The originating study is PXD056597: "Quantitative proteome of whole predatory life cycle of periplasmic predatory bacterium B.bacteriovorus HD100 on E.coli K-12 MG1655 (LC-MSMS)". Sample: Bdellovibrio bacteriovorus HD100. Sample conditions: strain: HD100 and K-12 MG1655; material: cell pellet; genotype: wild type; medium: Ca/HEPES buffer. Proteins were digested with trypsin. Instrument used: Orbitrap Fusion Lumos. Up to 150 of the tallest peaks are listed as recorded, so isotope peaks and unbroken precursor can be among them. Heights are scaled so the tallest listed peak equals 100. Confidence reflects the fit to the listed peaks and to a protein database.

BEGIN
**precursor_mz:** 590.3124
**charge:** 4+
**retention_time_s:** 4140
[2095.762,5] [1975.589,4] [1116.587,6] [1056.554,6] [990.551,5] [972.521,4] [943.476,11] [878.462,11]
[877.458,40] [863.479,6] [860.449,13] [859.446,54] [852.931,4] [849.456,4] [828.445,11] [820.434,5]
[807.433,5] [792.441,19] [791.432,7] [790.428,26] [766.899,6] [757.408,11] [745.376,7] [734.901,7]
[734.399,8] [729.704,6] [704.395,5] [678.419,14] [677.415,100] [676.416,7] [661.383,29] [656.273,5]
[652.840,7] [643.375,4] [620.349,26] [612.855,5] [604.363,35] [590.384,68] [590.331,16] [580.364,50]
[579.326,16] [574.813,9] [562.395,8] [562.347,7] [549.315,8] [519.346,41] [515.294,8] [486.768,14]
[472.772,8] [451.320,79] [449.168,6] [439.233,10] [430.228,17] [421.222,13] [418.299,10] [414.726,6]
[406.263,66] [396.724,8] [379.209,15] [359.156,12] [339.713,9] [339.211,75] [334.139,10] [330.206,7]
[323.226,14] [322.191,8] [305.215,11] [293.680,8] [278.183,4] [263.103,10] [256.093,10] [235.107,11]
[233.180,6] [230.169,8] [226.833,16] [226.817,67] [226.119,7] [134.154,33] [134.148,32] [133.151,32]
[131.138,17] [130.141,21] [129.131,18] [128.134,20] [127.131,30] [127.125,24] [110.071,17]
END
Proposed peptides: {"[+304.2071]-TPTGESIGSVDFADPEK[+304.2071]": "confident, 99%"}
Chemical formula: C91[13C]14H166N20[15N]4O36 | Precursor mass error: -1.8 ppm | Intensity explained: 62% | Backbone bonds with an ion: 11 of 16 | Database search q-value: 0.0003 | Order not fixed by the main ion series: P2-T3, G8-F12
Fragment assignments: 127.13 = reporter ion, 127.13 = reporter ion, 128.13 = reporter ion, 129.13 = reporter ion, 130.14 = reporter ion, 131.14 = reporter ion, 133.15 = reporter ion, 134.15 = reporter ion, 134.15 = reporter ion, 235.11 = internal DF-CO, 263.10 = internal DF, 305.22 = tag ion, 330.21 = y3-H2O++, 334.14 = internal DFA, 339.21 = y3++, 339.71 = y3++ M+1, 359.16 = internal GSVD, 396.72 = y4++, 406.26 = b1+, 449.17 = internal DFAD, 451.32 = y1+, 562.35 = y2-H2O+, 580.36 = y2+, 604.36 = b3+, 643.38 = b4-H2O+, 661.38 = b4+, 677.42 = y3+, 678.42 = y3+ M+1, 790.43 = b5+, 791.43 = b5+ M+1, 792.44 = y4+, 859.45 = b6-H2O+, 860.45 = b6-H2O+ M+1, 863.48 = y5+, 877.46 = b6+, 878.46 = b6+ M+1, 990.55 = b7+, 1116.59 = b9-H2O+